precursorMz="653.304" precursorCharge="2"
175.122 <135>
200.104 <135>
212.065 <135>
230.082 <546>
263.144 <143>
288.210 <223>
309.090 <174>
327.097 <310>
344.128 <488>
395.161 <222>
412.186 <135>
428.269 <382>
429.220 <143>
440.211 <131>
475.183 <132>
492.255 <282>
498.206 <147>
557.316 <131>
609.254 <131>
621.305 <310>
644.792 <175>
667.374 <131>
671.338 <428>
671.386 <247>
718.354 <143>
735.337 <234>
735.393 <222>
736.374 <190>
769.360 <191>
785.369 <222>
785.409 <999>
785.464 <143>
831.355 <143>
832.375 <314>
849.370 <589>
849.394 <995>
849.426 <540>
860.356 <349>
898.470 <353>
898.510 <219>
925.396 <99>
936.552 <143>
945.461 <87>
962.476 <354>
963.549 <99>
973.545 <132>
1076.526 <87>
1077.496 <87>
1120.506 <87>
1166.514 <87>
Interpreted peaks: 175.12: y1, 288.21: y2, 492.26: y4, 621.31: y5, 735.34: y6, 849.39: y7, 962.48: y8, 1076.53: y9, 230.08: b2, 344.13: b3, 428.27: y4-CH4SO, 557.32: y5-CH4SO, 718.35: y6-NH3, 831.36: y7-H2O, 832.38: y7-NH3, 898.47: y8-CH4SO, 945.46: y8-NH3, 212.07: b2-H2O, 327.10: b3-NH3, 644.79: p-NH3^2+
Putative peptide: DNNINNEGM(+15.99)LR
Confidence in the match: 90%
Modified residues: oxidation on M9 | Chemical formula: C50H84N18O21S | Matched intensity: 47% | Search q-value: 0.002

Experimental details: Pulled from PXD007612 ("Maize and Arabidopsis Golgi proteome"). The study covers Arabidopsis thaliana and Zea mays. The proteins underwent trypsin digestion. The measurements were made on TripleTOF 5600.